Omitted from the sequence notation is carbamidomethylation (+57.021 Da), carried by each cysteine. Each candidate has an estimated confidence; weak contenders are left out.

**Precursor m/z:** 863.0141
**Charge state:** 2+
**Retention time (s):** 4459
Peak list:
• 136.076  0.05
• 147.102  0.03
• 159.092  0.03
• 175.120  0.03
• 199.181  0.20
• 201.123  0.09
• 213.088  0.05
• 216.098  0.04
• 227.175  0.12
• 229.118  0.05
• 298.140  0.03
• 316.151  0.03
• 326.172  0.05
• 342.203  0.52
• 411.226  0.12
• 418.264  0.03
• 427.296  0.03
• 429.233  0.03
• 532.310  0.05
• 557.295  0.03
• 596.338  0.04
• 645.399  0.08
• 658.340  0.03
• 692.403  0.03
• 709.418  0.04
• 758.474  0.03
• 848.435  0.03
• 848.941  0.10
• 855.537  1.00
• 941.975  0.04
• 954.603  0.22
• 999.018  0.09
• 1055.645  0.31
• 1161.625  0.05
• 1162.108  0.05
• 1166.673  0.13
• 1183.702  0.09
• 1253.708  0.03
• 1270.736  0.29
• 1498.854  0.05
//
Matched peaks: y_8 (855.537); b_3 (342.203); y_10 (1055.645); y_12 (1270.736); y_9 (954.603); a_2 (199.181); y_11-NH3 (1166.673); b_2 (227.175); internal-LS (201.123); y_11 (1183.702); y_6 (645.399); internal-LD (229.118); y_5 (532.310); y_14 (1498.854); internal-PLLNSA (596.338); internal-SQ (216.098); y_13^2 (692.403); y_12-NH3 (1253.708); internal-LDLS (429.233); y_4 (418.264); internal-DLS-H2O (298.140); internal-DLS (316.151); y_7 (758.474)
Peptide matches:
1. ILDLSQTVPLLNSALK, probability 0.99
Modifications: none; Cleavages seen: 11 of 15; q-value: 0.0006; Source protein: Small ribosomal subunit protein uS2 (rpsB, Q57CX7); Taxon: Brucella abortus; Precursor neutral mass: 1724.014 Da; Specificity: one end was not made by the enzyme

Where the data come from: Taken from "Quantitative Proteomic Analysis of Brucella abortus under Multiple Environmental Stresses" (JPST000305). In terms of species, the sample is from Brucella abortus. Sample conditions: strain: 104-M; material: cells. Enzyme: trypsin. Instrument used: Q Exactive.